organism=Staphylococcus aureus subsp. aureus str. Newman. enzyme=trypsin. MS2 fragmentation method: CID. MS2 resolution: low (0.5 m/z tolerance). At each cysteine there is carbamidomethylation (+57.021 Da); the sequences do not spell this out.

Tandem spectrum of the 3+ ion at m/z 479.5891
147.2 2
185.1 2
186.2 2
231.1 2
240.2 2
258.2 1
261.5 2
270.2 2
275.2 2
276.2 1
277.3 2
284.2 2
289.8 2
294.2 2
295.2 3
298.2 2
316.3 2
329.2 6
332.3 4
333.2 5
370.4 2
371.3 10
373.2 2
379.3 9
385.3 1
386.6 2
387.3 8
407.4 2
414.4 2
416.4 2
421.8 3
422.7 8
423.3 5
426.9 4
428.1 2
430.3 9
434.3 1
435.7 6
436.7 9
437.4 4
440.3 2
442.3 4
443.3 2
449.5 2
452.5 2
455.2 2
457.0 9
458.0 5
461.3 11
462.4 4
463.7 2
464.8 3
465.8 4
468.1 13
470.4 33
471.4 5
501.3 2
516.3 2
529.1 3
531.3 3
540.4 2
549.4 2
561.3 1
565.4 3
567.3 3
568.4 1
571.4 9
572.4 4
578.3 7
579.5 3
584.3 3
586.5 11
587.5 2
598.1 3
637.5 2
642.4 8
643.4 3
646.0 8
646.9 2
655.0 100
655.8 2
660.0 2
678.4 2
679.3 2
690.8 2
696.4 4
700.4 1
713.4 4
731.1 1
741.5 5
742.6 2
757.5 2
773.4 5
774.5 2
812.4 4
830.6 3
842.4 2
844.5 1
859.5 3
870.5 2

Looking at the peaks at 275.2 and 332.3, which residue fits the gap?
The spacing of 57.1 matches glycine (G), whose residue mass is 57.0.

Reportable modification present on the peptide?
No, nothing to report.

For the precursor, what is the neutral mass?
Using (m/z − 1.00728) × 3, the mass is 1435.745 Da.

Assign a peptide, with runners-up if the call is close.
KHDSVEYVFGKK [99%]

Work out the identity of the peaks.
275.2 y2; 332.3 y3; 371.3 y6²⁺; 430.3 b7²⁺; 435.7 y7²⁺; 461.3 y4-H2O; 462.4 y4-H2O+i; 468.1 b4; 567.3 b5; 568.4 b5+i; 578.3 y5; 579.5 y5+i; 586.5 y10²⁺; 646.0 b11²⁺ or y11-H2O²⁺; 655.0 y11²⁺; 696.4 b6; 859.5 b7

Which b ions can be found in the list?
b4, b5, b6 and b7.

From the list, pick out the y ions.
y2, y3, y5, y6, y7, y10 and y11.

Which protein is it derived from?
2-oxoglutarate dehydrogenase E1 component (odhA, A6QGW6), residues 477 to 488.